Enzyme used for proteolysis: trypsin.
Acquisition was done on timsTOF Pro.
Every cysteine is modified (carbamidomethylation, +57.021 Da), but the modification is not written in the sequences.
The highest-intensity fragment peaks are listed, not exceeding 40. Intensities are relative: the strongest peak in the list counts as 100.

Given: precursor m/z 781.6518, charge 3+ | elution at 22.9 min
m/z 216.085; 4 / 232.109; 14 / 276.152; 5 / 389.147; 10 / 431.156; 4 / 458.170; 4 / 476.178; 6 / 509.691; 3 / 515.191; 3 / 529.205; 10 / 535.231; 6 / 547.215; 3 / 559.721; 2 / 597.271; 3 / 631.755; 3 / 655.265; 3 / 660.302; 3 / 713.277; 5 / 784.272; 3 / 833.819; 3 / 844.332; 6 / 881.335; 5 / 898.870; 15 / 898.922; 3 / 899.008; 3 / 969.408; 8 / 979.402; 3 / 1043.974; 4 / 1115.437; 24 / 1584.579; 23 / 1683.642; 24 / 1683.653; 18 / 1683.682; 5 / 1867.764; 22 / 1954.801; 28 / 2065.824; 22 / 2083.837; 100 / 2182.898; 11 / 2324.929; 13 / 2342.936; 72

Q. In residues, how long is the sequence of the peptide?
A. Residue count: 21.

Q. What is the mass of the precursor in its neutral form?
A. Applying (m/z − 1.00728) × 3 yields 2341.934 Da.

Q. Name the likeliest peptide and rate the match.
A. CVESALVCDGHPHCADGSDEK - very high

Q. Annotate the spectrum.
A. 276.15 (y2), 535.23 (y5), 881.34 (y8), 509.69 (y9(2+)), 1115.44 (y10), 655.27 (y12(2+)), 1584.58 (y14), 1683.65 (y15), 898.87 (y16(2+)), 1867.76 (y17), 1954.80 (y18), 2083.84 (y19), 2182.90 (y20), 389.15 (b3), 476.18 (b4), 547.22 (b5), 660.30 (b6), 784.27 (y14-NH3(2+)), 833.82 (y15-NH3(2+)), 2065.82 (y19-H2O), 458.17 (b4-H2O), 529.21 (b5-H2O), 232.11 (a2), 2342.94 (prec)

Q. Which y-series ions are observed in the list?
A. y2, y5, y8, y9, y10, y12, y14, y15, y16, y17, y18, y19 and y20.

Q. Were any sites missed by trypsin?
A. No.

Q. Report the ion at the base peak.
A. That peak, m/z 2083.837, is y19: the last 19 residues (ESALVCDGHPHCADGSDEK), charge 1+.

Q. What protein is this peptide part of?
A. Low-density lipoprotein receptor-related protein 2-like isoform X1 (LOC113079526, A0A6P6NGL9, Carassius auratus), residues 2051 to 2071 (shared; other genes: 1).